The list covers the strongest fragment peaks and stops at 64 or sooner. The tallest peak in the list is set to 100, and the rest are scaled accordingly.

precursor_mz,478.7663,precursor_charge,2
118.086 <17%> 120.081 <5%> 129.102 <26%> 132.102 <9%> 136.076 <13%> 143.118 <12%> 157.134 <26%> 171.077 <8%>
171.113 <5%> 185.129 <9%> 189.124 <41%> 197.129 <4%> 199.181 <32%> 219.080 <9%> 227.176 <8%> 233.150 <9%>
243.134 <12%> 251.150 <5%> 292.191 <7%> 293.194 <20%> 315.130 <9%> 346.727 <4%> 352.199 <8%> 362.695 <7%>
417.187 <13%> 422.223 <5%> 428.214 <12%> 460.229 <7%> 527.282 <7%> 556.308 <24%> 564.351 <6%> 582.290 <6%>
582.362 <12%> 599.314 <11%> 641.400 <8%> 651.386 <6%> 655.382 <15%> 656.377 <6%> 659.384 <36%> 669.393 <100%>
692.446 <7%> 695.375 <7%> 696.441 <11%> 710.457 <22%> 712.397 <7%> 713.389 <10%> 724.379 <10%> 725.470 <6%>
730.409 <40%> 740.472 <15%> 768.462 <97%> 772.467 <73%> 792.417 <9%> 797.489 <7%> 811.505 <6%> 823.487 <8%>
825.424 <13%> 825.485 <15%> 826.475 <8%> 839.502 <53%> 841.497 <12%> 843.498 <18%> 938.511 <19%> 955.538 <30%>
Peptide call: DMKVLHTI (90%)
Mods: none | Calculated mass: 955.5161 Da | Share of listed intensity explained: 13% | From protein: WD repeat domain phosphoinositide-interacting protein 2 (WIPI2, Q9Y4P8) | Residues: 144-151 | Precursor neutral mass: 955.518 Da | Residues the ladder does not order: V4-H6
Fragment assignments: y1 (132.102) | a2 (219.080) | y2 (233.150) | y6-H2O++ (346.727) | y3-H2O (352.199) | b6++ (362.695) | y5-H2O (564.351) | y5 (582.362) | y6-H2O (692.446) | y6 (710.457) | b6 (724.379) | y7-H2O (823.487) | b7 (825.424) | y7 (841.497)

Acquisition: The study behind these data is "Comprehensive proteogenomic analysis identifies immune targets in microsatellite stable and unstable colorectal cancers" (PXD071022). Sample source (organism): Homo sapiens. Note that the peptides were measured with no protease digestion. Source instrument: Orbitrap Ascend.